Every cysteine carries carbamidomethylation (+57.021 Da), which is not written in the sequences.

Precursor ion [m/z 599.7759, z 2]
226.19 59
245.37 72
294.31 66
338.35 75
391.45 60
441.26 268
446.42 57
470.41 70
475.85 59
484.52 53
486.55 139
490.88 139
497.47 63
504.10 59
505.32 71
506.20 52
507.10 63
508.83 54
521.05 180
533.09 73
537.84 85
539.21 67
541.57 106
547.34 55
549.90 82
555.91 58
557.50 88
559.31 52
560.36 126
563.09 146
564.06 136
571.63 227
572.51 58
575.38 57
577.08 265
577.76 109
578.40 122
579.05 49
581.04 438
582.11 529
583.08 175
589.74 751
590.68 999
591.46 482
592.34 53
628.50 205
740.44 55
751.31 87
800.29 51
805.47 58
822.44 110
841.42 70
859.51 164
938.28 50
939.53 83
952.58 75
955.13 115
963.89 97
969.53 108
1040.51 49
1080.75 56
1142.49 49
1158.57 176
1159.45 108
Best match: GTAFNDVNNPK with a sodium ion in place of a proton (+21.982 Da) (unlocalised) (confidence 0.90)
Protein: Glycoside hydrolase family 55 protein (M408DRAFT_325674, A0A0C2X831) | Taxon: Serendipita vermifera
Fragment assignments:
* 822.44 = y7
* 969.53 = y8
* 1040.51 = y9
* 521.05 = y9++
* 628.50 = b6
* 841.42 = b8
* 226.19 = y2-H2O
* 805.47 = y7-NH3
* 952.58 = y8-NH3
* 938.28 = b9-NH3
* 571.63 = y10++ or y5
* 590.68 = parent-H2O++

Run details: Organism: Serendipita vermifera MAFF 305830. The study characterises how two endomycorrhizal Serendipitaceae fungi, Serendipita vermifera and Serendipita bescii, respond at the protein level to nitrogen or phosphorus starvation in vitro. Each fungus was grown in control, nitrogen-starved and phosphorus-starved conditions in biological triplicate, and the culture supernatant proteome was profiled, mostly with duplicate injections. Recorded for this sample: method: 2D LC-MS/MS, LTQ Orbitrap. Protein digestion was performed with trypsin. Fragment tolerance: 0.5 m/z.